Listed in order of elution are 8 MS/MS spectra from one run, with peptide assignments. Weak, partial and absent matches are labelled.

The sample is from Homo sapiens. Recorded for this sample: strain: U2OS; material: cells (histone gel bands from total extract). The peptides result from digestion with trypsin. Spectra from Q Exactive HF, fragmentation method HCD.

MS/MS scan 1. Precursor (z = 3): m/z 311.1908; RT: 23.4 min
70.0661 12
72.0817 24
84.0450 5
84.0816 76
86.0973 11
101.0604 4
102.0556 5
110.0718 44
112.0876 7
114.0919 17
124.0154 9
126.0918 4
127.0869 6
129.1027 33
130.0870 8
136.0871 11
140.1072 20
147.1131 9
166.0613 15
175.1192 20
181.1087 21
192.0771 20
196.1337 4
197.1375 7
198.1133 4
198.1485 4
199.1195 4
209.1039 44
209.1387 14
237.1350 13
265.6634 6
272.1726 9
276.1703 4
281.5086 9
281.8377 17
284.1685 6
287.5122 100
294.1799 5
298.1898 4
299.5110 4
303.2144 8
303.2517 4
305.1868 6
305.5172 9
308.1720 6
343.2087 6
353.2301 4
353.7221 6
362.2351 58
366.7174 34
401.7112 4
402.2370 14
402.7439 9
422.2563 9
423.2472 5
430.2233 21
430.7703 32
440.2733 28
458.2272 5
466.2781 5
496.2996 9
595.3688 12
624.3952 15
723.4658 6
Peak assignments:
147.1131 → y1
303.2144 → y2
440.2733 → y3
624.3952 → y4
723.4658 → y5
362.2351 → y5^2
287.5122 → y6^3
209.1039 → b2
308.1720 → b3
129.1027 → y1-H2O
130.0870 → y1-NH3
423.2472 → y3-NH3
353.7221 → y5-NH3^2
422.2563 → y6-NH3^2
181.1087 → a2
305.1868 → p-H2O^3
305.5172 → p-NH3^3
72.0817 → Imm-V
84.0816 → Imm-K-NH3
110.0718 → Imm-H
112.0876 → Imm-R-NH3
Call: AHVK[Propionyl]HRK
Conf.: fairly high, 90%
Chemical formula: C41H70N16O9; Precursor neutral mass: 930.551 Da

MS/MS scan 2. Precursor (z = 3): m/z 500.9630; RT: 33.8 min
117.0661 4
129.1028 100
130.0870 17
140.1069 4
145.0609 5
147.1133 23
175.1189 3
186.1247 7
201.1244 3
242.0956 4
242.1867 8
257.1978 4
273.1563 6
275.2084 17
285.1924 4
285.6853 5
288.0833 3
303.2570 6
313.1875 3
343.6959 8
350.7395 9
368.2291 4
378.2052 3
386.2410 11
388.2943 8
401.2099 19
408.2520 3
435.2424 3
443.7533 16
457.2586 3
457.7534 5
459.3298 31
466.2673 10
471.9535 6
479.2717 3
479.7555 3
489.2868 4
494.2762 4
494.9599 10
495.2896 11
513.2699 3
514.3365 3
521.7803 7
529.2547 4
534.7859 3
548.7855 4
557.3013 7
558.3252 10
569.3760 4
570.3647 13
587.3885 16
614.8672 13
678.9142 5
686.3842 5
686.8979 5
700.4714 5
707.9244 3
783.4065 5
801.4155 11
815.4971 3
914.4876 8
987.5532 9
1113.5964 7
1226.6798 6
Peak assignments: none made
Call: unassigned
Precursor neutral mass: 1499.867 Da

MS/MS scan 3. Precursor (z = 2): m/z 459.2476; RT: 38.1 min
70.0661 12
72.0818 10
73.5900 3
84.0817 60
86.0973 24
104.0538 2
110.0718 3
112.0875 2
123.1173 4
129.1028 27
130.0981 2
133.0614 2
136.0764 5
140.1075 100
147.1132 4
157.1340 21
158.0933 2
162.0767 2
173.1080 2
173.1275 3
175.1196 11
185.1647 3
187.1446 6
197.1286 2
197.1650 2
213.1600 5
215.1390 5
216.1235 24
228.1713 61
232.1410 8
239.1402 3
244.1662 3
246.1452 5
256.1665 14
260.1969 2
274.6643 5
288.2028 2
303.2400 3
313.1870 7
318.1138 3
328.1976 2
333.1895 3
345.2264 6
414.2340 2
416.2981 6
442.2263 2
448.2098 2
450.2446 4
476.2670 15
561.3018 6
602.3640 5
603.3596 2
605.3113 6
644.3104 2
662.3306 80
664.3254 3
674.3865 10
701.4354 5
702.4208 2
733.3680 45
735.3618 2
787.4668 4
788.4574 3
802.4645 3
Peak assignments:
175.1196 → y1
232.1410 → y2
345.2264 → y3
476.2670 → y4
605.3113 → y5
662.3306 → y6
733.3680 → y7
256.1665 → b2
313.1870 → b3
442.2263 → b4
158.0933 → y1-NH3
328.1976 → y3-NH3
239.1402 → b2-NH3
157.1340 → a1
228.1713 → a2
414.2340 → a4
450.2446 → p-H2O^2
318.1138 → int GEM
86.0973 → Imm-L/I
104.0538 → Imm-M
112.0875 → Imm-R-NH3
Call: K[Propionyl]AGEMLGR
Conf.: fairly high, 85%
Chemical formula: C38H68N12O12S; Precursor neutral mass: 916.481 Da

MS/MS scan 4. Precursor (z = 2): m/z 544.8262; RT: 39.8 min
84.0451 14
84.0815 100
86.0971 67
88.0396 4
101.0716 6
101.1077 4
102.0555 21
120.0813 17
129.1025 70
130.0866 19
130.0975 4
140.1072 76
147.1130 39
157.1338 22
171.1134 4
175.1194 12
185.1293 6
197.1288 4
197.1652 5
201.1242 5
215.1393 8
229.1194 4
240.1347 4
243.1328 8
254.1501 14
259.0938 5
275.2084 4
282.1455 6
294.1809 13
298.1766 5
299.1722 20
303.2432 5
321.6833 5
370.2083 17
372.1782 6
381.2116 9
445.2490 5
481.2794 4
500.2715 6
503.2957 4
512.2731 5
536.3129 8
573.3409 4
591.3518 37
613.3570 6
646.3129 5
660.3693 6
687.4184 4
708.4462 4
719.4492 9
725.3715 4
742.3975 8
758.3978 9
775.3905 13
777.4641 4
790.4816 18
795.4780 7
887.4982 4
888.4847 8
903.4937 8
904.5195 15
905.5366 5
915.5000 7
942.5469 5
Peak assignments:
147.1130 → y1
294.1809 → y2
381.2116 → y3
591.3518 → y5
719.4492 → y6
790.4816 → y7
904.5195 → y8
299.1722 → b2
370.2083 → b3
298.1766 → b5^2
708.4462 → b6
795.4780 → b7
942.5469 → b8
129.1025 → y1-H2O
130.0866 → y1-NH3
573.3409 → y5-H2O
887.4982 → y8-NH3
282.1455 → b2-NH3
481.2794 → b4-NH3
777.4641 → b7-H2O
157.1338 → a1
536.3129 → p-NH3^2
201.1242 → int LS
84.0815 → Imm-K-NH3
86.0971 → Imm-L/I
101.1077 → Imm-K
120.0813 → Imm-F
Call: K[Propionyl]NAKPLSFK
Conf.: low, 60%
Other contenders: [Propionyl]-KNAKPLSFK [very low, 30%]
Precursor neutral mass: 1087.638 Da

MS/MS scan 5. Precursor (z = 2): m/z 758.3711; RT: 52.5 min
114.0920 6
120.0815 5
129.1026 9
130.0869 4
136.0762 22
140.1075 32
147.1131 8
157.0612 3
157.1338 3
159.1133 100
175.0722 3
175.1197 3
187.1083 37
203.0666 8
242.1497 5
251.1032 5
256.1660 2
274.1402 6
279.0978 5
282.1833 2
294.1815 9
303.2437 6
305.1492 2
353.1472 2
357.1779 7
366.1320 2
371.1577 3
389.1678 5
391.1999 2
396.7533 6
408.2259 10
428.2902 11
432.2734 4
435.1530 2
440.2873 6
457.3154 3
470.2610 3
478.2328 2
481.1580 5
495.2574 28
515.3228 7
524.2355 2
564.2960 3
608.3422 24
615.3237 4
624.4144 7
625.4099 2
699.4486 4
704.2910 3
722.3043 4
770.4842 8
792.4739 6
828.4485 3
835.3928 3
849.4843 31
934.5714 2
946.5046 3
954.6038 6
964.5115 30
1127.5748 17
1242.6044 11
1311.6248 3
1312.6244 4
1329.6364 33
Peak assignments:
147.1131 → y1
294.1815 → y2
408.2259 → y3
495.2574 → y4
608.3422 → y5
849.4843 → y7
964.5115 → y8
1127.5748 → y9
564.2960 → y9^2
1242.6044 → y10
1329.6364 → y11
187.1083 → b2
274.1402 → b3
389.1678 → b4
129.1026 → y1-H2O
130.0869 → y1-NH3
391.1999 → y3-NH3
478.2328 → y4-NH3
946.5046 → y8-H2O
1311.6248 → y11-H2O
371.1577 → b4-H2O
159.1133 → a2
175.0722 → int SD-CO
203.0666 → int SD
242.1497 → int GK[Propionyl]
251.1032 → int DY-CO
279.0978 → int DY
357.1779 → int DGK[Propionyl]
366.1320 → int SDY
470.2610 → int DGK[Propionyl]L
481.1580 → int SDYD
120.0815 → Imm-F
136.0762 → Imm-Y
1312.6244 → y11-H2O isotope
Call: SVSDYDGK[Propionyl]LSNFK
Conf.: fairly high, 90%
Chemical formula: C67H102N16O24; Precursor neutral mass: 1514.728 Da

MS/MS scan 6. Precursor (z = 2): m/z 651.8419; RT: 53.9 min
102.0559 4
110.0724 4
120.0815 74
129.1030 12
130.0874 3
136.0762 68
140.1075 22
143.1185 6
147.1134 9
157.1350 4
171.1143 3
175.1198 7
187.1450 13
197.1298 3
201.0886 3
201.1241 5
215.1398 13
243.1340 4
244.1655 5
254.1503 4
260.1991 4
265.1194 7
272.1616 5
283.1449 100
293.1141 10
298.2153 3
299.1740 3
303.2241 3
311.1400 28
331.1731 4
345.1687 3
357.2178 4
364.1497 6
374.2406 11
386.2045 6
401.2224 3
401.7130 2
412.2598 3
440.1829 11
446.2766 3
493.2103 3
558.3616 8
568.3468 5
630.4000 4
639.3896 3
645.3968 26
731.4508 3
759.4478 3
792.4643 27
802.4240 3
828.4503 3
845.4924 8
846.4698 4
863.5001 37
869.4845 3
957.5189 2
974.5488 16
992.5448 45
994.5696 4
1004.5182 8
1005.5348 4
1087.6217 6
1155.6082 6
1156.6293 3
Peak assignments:
147.1134 → y1
260.1991 → y2
374.2406 → y3
558.3616 → y4
645.3968 → y5
792.4643 → y6
863.5001 → y7
992.5448 → y8
1155.6082 → y9
311.1400 → b2
440.1829 → b3
129.1030 → y1-H2O
130.0874 → y1-NH3
357.2178 → y3-NH3
845.4924 → y7-H2O
846.4698 → y7-NH3
493.2103 → b4-H2O
283.1449 → a2
201.0886 → int EA
244.1655 → int SK[Propionyl]-CO
254.1503 → int SK[Propionyl]-H2O
265.1194 → int YE-CO
272.1616 → int SK[Propionyl]
293.1141 → int YE
299.1740 → int K[Propionyl]N
364.1497 → int YEA
386.2045 → int SK[Propionyl]N
412.2598 → int K[Propionyl]NL
102.0559 → Imm-E
120.0815 → Imm-F
136.0762 → Imm-Y
Call: FYEAFSK[Propionyl]NLK
Conf.: fairly high, 90%
Chemical formula: C63H91N13O17; Precursor neutral mass: 1301.669 Da

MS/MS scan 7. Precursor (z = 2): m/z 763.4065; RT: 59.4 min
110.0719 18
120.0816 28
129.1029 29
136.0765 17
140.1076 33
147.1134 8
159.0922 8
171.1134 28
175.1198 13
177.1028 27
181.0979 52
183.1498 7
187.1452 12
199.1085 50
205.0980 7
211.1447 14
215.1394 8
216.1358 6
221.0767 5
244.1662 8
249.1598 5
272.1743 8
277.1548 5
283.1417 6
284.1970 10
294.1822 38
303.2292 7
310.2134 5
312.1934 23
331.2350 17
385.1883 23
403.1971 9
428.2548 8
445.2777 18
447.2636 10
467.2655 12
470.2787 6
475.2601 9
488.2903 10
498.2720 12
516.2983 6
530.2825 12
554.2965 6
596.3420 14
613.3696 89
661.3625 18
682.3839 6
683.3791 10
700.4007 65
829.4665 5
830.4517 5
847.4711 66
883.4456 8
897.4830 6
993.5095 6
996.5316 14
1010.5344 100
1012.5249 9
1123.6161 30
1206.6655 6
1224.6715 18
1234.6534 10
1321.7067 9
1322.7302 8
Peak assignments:
147.1134 → y1
331.2350 → y2
445.2777 → y3
613.3696 → y5
700.4007 → y6
847.4711 → y7
1010.5344 → y8
1123.6161 → y9
1224.6715 → y10
661.3625 → y11^2
205.0980 → b2
403.1971 → b4
129.1029 → y1-H2O
428.2548 → y3-NH3
596.3420 → y5-NH3
682.3839 → y6-H2O
683.3791 → y6-NH3
829.4665 → y7-H2O
993.5095 → y8-NH3
1206.6655 → y10-H2O
385.1883 → b4-H2O
498.2720 → b5-H2O
177.1028 → a2
171.1134 → int PT-CO
181.0979 → int PT-H2O
187.1452 → int TI-CO
199.1085 → int PT
215.1394 → int TI
249.1598 → int IY-CO
277.1548 → int IY
283.1417 → int PAN
294.1822 → int PTI-H2O
312.1934 → int PTI
467.2655 → int PANK[Propionyl]
475.2601 → int PTIY
120.0816 → Imm-F
136.0765 → Imm-Y
Call: GFPTIYFSPANK[Propionyl]K
Conf.: fairly high, 90%
Chemical formula: C74H108N16O19; Precursor neutral mass: 1524.798 Da

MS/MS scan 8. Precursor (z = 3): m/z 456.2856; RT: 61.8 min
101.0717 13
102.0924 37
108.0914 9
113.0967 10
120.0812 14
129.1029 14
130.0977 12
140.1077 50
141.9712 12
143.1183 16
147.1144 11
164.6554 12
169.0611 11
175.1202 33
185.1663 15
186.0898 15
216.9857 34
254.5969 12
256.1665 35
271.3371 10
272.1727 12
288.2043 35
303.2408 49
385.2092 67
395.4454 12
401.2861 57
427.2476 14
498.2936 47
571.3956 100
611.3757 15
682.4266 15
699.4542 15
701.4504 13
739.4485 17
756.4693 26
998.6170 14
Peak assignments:
175.1202 → y1
288.2043 → y2
401.2861 → y3
571.3956 → y5
699.4542 → y6
756.4693 → y7
256.1665 → b2
385.2092 → b3
498.2936 → b4
611.3757 → b5
427.2476 → b8^2
682.4266 → y6-NH3
739.4485 → y7-NH3
186.0898 → int GQ
101.0717 → Imm-Q
Call: AK[Propionyl]ELLGQGLLLR
Conf.: fairly high, 90%
Chemical formula: C62H111N17O17; Precursor neutral mass: 1365.835 Da